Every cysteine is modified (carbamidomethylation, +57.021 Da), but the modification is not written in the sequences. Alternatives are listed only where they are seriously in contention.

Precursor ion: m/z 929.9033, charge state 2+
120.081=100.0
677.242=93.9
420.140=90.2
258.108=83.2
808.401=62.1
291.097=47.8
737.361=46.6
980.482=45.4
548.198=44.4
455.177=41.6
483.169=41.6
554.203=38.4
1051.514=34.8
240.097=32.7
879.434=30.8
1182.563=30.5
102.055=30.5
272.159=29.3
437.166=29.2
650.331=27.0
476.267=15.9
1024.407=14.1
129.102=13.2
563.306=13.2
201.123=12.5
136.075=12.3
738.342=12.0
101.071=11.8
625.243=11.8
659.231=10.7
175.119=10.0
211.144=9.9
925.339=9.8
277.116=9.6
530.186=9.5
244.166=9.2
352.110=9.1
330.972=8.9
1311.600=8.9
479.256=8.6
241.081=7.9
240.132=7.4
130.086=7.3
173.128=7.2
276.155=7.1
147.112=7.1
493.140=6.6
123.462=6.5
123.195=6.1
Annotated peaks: 147.112 y1 | 276.155 y2 | 476.267 y4 | 563.306 y5 | 650.331 y6 | 737.361 y7 | 808.401 y8 | 879.434 y9 | 980.482 y10 | 1051.514 y11 | 1182.563 y12 | 1311.600 y13 | 548.198 b4 | 677.242 b5 | 129.102 y1-H2O | 130.086 y1-NH3 | 530.186 b4-H2O | 659.231 b5-H2O | 277.116 a2 | 173.128 int SL-CO | 201.123 int SL | 102.055 imm E | 120.081 imm F
Candidates: {"(ac)-DFENEMATAASSSSLEK": 0.99}
Modifications: acetylation on the N-terminus; Elemental formula: C76H119N19O33S; Precursor error: -1.0 ppm; Intensity explained: 53%; Order not fixed by the main ion series: D1-N4, S14-L15

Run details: The sample originates from Homo sapiens. The data were collected using HCD fragmentation.